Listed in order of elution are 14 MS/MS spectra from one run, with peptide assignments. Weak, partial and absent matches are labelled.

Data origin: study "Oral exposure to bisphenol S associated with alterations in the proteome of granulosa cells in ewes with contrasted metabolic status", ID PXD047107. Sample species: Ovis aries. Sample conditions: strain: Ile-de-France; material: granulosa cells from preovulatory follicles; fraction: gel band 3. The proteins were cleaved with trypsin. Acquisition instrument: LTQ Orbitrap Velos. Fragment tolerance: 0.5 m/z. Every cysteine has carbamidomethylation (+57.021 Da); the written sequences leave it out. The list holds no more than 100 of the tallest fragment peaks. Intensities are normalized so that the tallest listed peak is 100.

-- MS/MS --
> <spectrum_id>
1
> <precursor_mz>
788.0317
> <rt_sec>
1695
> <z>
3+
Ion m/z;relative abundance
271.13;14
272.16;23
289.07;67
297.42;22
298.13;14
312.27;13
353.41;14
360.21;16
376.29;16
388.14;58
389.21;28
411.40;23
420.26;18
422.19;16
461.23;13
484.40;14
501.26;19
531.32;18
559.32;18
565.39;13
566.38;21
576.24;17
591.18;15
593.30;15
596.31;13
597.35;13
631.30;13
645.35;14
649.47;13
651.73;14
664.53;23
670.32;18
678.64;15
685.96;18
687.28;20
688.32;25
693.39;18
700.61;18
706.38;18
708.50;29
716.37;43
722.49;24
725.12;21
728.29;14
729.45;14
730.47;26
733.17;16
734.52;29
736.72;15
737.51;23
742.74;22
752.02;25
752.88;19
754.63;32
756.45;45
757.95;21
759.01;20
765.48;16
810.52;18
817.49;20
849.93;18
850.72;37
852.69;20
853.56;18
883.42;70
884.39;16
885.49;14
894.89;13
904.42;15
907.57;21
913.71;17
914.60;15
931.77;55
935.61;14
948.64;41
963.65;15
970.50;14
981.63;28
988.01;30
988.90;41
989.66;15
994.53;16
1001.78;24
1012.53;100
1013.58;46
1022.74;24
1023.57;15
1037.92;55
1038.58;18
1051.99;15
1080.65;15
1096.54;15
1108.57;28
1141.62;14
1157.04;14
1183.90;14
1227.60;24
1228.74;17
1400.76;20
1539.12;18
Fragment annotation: nothing assigned
Possible peptides: no peptide assigned
Precursor neutral mass: 2361.073 Da

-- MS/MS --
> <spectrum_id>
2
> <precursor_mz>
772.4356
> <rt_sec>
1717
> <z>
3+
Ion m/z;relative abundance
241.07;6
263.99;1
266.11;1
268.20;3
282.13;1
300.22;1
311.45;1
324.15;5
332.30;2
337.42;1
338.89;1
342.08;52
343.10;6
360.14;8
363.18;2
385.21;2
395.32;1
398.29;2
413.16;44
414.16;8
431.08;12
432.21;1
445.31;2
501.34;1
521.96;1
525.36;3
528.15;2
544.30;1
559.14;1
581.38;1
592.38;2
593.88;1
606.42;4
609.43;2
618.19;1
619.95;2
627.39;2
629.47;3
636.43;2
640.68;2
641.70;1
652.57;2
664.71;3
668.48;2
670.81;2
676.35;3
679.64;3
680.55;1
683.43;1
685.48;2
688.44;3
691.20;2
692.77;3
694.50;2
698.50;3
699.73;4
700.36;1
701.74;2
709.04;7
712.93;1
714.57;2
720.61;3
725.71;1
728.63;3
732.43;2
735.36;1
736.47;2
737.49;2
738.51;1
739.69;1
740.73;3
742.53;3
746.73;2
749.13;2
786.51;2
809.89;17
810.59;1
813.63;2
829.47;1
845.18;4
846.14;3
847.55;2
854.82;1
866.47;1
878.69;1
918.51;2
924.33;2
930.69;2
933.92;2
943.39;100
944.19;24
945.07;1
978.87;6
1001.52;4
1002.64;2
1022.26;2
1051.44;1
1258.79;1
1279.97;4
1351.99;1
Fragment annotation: nothing assigned
Possible peptides: unknown
Precursor neutral mass: 2314.285 Da

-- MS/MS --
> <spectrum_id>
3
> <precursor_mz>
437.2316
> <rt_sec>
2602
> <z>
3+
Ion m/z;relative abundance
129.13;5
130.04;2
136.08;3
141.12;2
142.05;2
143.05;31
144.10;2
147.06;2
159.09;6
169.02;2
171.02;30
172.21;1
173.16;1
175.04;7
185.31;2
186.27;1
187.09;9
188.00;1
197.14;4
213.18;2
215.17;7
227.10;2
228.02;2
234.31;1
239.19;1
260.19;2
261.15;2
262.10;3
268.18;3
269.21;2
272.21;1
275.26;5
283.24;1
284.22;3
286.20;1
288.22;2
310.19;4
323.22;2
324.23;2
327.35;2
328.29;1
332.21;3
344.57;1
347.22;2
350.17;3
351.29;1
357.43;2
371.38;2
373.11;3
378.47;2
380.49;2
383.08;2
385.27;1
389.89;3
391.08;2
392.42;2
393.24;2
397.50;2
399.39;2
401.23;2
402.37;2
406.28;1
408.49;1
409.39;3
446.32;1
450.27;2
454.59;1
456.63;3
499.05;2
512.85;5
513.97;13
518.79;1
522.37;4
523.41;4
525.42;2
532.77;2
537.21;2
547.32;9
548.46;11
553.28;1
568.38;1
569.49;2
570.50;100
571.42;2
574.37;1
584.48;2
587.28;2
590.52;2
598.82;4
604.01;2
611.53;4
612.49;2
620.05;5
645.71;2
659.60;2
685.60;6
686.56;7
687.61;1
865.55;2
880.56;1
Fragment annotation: {"y1 +K": 147.06, "y2 +K": 275.26, "y8(2+)": 513.97, "y9(2+) +L": 570.50, "y10(2+) +V": 620.05, "b2 +AV": 171.02, "b3 +L": 284.22, "a2": 143.05}
Possible peptides: {"AVLFCLSEDKK": "80%"}
Precursor neutral mass: 1308.673 Da

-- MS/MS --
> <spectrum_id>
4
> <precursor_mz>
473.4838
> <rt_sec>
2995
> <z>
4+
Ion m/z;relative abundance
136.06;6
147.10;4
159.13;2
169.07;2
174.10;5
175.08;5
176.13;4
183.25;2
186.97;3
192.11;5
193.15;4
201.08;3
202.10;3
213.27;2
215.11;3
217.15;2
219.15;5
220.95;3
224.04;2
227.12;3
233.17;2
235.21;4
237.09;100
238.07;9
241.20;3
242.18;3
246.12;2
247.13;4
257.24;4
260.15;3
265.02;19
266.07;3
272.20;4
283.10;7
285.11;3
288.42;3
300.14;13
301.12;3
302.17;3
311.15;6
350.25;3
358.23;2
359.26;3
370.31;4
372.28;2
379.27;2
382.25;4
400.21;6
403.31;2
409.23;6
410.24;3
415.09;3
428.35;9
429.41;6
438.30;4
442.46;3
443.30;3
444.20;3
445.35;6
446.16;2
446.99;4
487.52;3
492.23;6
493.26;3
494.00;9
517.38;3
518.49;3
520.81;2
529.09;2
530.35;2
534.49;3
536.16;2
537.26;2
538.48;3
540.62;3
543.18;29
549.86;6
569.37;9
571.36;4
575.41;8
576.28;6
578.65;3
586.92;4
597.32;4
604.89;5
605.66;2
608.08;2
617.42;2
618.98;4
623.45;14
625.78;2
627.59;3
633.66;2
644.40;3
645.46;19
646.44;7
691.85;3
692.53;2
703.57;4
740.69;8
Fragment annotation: nothing assigned
Possible peptides: unassigned
Precursor neutral mass: 1889.906 Da

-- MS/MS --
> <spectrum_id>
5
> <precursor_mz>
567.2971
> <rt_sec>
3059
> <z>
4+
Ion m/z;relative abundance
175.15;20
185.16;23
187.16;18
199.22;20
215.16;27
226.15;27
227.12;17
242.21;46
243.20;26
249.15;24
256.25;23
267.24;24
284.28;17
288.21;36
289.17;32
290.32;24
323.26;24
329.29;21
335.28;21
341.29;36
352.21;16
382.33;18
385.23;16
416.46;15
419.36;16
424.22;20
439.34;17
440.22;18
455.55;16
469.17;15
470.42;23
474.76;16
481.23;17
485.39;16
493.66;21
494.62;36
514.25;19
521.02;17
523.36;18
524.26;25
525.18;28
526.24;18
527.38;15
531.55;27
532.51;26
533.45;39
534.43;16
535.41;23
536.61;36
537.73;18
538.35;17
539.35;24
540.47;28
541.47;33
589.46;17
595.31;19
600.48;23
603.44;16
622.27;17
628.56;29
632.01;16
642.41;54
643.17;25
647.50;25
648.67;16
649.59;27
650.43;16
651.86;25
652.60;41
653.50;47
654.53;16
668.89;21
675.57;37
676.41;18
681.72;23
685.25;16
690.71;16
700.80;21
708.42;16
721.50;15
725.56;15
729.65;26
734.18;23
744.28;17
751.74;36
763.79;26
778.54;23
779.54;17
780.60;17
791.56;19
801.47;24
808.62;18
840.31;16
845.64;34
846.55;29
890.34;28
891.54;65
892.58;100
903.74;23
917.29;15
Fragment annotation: nothing assigned
Possible peptides: unknown
Precursor neutral mass: 2265.159 Da

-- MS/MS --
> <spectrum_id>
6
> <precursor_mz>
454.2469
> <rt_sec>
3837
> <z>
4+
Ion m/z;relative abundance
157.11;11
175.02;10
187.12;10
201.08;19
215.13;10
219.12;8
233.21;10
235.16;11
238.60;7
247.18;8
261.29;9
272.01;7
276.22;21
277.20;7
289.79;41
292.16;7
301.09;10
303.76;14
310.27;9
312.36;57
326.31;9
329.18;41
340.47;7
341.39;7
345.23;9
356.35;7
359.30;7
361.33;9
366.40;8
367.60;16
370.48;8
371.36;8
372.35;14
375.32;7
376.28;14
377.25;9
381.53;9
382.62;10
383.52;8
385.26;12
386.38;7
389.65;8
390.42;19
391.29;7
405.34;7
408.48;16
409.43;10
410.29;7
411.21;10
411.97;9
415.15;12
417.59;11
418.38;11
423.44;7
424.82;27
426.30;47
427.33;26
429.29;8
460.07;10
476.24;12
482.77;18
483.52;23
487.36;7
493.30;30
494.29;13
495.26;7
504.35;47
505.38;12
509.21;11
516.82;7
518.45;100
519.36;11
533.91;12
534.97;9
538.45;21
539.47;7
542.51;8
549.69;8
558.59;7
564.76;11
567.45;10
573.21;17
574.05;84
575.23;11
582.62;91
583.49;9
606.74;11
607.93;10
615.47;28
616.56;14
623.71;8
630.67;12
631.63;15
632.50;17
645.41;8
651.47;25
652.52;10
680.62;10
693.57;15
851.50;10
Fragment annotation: {"y2 +YK": 310.27, "y6": 851.50, "y8(2+) +AI": 518.45, "y9(2+) +Q": 582.62, "b2 +FK": 276.22, "b4 +DI": 504.35, "b5 +F": 651.47, "b5(2+)": 326.31, "b6(2+) +Q": 390.42, "y2-H2O": 292.16, "y3-H2O": 429.29, "b4-NH3": 487.36, "b4 M+1": 505.38, "b5 M+1": 652.52}
Possible peptides: {"FKDIFQAIFEKHYK": "95%"}
PTMs: none
Bond coverage: 6 of 13
Precursor neutral mass: 1812.958 Da

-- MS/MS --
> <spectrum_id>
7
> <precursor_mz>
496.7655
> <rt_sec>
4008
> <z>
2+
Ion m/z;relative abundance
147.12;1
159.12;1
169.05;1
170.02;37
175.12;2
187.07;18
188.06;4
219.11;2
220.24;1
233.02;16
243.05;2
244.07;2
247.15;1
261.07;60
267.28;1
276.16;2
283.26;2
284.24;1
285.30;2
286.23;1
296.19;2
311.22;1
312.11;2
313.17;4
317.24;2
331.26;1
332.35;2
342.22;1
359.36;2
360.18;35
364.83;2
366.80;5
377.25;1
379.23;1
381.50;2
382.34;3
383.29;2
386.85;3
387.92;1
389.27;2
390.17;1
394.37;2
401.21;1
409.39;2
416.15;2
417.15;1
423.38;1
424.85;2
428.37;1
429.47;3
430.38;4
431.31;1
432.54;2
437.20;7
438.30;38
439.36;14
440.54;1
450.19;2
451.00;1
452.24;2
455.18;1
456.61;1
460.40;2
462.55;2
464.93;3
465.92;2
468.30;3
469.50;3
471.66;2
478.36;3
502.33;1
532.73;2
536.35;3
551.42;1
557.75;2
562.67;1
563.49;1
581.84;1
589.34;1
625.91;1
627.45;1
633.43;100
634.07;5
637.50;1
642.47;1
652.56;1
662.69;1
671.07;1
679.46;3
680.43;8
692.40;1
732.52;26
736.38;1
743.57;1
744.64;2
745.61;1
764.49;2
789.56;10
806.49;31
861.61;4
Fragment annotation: {"y1 +R": 175.12, "y3 +IT": 389.27, "y4 +F": 536.35, "y5 +P": 633.43, "y5(2+)": 317.24, "y6 +V": 732.52, "y6(2+)": 366.80, "y7 +E": 861.61, "b2 +ME": 261.07, "b3 +V": 360.18, "b2-H2O": 243.05, "a2": 233.02}
Possible peptides: {"MEVPFITR": "95%"}
PTMs: none
Bond coverage: 6 of 7
Precursor neutral mass: 991.516 Da

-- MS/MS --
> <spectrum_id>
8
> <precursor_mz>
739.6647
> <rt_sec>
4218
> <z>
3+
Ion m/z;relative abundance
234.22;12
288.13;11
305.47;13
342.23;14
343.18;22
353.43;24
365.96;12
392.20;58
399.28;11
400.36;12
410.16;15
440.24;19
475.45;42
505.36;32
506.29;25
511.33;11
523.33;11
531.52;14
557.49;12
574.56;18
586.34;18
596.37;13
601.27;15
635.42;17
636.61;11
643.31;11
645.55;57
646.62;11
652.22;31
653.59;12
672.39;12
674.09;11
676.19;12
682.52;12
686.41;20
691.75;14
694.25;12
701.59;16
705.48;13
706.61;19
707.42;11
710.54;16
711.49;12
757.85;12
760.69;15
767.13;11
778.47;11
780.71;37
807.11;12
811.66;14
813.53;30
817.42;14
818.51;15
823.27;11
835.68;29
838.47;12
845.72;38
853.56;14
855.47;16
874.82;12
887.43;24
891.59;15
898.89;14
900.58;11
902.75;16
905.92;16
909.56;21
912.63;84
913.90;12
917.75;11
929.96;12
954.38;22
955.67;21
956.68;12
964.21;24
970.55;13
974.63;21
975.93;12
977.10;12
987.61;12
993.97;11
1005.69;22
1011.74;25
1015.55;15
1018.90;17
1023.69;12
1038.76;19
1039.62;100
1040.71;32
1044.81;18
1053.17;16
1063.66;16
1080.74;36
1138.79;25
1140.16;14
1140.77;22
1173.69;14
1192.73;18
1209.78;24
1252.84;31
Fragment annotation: nothing assigned
Possible peptides: no peptide assigned
Precursor neutral mass: 2215.972 Da

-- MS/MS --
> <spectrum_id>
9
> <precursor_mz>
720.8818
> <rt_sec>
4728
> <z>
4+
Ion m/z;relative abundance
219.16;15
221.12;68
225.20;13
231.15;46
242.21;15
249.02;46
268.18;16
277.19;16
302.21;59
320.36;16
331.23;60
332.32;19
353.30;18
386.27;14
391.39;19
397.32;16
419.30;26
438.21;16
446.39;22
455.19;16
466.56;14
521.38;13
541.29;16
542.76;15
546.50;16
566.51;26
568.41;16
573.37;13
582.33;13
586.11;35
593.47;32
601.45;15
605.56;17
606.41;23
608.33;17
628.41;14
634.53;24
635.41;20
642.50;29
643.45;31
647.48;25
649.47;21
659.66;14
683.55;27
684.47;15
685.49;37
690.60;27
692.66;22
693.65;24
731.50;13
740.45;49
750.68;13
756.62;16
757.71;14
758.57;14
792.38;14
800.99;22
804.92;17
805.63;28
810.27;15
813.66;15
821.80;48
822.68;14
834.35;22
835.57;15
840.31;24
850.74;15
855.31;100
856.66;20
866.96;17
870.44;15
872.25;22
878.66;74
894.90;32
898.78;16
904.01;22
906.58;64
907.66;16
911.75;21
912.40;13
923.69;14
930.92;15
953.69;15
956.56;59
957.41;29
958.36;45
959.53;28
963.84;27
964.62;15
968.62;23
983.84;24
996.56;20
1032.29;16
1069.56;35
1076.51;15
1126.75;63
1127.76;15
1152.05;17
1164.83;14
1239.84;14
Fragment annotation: {"y3 +PSK": 331.23, "y4 +D": 446.39, "y5 +F": 593.47, "y6 +M(+15.99)": 740.45, "y7 +D": 855.31, "y8 +T": 956.56, "y9 +I": 1069.56, "y10 +G": 1126.75, "y11 +L": 1239.84, "b2 +FT": 249.02, "b3 +A": 320.36, "b4 +V": 419.30, "b8": 834.35, "b16(3+)": 586.11, "b17(2+) +G": 906.58, "b2-H2O": 231.15, "b3-H2O": 302.21, "a2": 221.12, "b15(2+) or y22(3+)": 821.80, "y8 M+1": 957.41, "y10 M+1": 1127.76}
Possible peptides: {"FTAVAQTDLKEPLKVLGITDM(+15.99)FDPSK": "98%"}
PTMs: oxidation on M21
Bond coverage: 13 of 25
Precursor neutral mass: 2879.498 Da

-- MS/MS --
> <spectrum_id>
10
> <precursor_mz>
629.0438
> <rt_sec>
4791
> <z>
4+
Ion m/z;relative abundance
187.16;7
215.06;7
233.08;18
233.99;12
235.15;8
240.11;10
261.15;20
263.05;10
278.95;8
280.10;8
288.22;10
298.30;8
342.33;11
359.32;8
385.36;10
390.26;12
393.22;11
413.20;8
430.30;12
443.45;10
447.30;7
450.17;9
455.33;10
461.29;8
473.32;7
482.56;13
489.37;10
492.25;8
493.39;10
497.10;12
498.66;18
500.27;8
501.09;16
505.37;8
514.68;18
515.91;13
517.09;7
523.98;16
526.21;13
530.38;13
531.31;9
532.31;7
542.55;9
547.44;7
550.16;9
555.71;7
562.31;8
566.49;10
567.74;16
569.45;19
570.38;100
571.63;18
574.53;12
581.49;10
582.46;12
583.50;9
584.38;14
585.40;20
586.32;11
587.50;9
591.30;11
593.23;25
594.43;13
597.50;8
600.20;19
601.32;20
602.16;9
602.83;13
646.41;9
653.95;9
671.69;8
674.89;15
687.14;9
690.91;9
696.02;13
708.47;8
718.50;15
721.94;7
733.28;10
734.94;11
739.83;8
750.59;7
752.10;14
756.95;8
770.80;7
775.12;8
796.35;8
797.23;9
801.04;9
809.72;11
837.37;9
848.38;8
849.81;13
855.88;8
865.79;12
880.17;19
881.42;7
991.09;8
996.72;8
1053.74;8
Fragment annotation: nothing assigned
Possible peptides: no reliable match
Precursor neutral mass: 2512.146 Da

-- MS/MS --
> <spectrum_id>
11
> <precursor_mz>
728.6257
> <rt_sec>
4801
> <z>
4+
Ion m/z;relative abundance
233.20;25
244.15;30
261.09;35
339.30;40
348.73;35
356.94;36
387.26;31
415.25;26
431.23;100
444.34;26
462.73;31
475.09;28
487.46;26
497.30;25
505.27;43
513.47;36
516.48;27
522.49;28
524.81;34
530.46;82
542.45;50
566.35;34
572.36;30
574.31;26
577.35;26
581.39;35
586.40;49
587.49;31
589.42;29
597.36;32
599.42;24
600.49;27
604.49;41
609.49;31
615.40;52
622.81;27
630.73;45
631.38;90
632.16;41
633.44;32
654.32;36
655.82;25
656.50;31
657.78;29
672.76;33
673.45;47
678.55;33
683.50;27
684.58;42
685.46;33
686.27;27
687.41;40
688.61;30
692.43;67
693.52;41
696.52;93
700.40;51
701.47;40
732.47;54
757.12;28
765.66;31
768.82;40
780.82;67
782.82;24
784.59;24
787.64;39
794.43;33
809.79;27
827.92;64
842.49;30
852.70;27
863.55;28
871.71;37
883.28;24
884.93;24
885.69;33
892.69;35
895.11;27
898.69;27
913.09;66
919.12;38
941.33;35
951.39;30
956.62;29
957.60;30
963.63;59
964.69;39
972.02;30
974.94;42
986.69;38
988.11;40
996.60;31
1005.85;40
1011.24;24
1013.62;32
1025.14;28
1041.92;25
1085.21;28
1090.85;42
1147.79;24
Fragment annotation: nothing assigned
Possible peptides: unassigned
Precursor neutral mass: 2910.474 Da

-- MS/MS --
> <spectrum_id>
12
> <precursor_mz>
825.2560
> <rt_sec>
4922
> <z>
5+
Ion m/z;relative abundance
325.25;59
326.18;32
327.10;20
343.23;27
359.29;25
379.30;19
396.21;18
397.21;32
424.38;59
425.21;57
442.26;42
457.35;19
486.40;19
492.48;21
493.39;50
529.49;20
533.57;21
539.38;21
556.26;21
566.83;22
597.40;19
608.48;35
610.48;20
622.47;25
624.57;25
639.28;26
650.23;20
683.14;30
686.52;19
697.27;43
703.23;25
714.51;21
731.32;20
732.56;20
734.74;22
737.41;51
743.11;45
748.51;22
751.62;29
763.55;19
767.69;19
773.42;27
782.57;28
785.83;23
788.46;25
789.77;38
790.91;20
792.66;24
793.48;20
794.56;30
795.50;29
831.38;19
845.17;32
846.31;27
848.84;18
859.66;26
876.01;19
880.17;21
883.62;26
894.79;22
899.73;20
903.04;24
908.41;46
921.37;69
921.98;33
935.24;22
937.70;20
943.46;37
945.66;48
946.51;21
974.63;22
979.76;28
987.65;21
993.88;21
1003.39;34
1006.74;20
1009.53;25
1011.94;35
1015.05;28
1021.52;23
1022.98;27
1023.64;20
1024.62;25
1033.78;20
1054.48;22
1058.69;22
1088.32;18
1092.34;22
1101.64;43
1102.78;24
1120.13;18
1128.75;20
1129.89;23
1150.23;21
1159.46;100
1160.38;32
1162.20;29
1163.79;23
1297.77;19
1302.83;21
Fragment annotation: nothing assigned
Possible peptides: none found
Precursor neutral mass: 4121.244 Da

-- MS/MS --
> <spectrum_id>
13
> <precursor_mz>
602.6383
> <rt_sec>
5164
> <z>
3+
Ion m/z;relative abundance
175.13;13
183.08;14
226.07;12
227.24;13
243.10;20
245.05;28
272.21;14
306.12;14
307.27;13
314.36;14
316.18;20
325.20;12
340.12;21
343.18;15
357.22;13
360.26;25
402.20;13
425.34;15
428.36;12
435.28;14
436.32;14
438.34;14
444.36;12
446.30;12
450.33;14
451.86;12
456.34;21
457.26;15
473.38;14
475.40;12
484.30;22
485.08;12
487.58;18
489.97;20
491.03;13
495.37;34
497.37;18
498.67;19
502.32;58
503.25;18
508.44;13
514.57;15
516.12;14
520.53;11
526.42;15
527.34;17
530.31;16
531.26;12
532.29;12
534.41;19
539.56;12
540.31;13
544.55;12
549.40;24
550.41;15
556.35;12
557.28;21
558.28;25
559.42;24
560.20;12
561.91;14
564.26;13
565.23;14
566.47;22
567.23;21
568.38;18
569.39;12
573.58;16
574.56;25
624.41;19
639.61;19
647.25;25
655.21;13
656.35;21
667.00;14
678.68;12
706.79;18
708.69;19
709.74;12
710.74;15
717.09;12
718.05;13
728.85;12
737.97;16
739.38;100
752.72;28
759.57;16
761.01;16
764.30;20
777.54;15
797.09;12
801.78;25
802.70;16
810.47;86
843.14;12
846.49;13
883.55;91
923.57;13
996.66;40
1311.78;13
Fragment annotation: nothing assigned
Possible peptides: unknown
Precursor neutral mass: 1804.893 Da

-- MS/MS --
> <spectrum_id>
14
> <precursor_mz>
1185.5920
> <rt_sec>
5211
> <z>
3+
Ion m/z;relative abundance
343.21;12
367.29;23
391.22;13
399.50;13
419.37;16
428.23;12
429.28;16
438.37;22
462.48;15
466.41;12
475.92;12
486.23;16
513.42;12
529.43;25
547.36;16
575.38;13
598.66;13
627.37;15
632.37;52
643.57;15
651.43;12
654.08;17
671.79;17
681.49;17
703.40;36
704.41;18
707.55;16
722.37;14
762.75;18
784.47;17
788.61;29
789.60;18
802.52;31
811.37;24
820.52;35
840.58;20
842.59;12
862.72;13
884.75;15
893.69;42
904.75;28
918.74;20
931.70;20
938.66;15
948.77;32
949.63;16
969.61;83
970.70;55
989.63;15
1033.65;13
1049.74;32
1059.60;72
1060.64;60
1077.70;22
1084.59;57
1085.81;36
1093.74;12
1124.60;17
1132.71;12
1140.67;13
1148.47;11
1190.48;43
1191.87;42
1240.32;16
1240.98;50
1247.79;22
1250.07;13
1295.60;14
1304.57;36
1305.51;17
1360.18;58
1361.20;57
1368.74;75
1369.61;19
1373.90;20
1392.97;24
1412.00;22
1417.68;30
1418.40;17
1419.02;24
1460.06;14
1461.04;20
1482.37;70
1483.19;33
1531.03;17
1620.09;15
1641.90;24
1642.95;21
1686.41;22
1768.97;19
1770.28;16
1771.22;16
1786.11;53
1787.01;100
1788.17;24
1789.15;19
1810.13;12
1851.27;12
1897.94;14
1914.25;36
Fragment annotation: {"y4": 529.43, "y5 +N": 643.57, "y8 +DYY": 1084.59, "y9 +Y": 1247.79, "y11 +VL": 1460.06, "y12 +A": 1531.03, "y15 +PAS": 1786.11, "y15(2+)": 893.69, "y16 +Q": 1914.25, "y21(2+)": 1190.48, "y23(2+) +EV": 1304.57, "y25(2+) +VQ": 1417.68, "b8": 820.52, "b10 +QE": 1077.70, "b16": 1641.90, "y15-NH3": 1768.97, "b4-H2O": 428.23, "b5-H2O": 575.38, "b6-H2O": 632.37, "b7-H2O": 703.40, "b8-H2O": 802.52, "b10-H2O": 1059.60, "b9 or y16-H2O(2+)": 948.77, "b7-H2O M+1": 704.41, "b10-H2O M+1": 1060.64, "b16 M+1": 1642.95}
Possible peptides: {"ECVGFGAVQEVPVGLVQPASAVLYDYYNPERK": "90%"}
PTMs: only the fixed ones
Bond coverage: 13 of 31
Precursor neutral mass: 3553.754 Da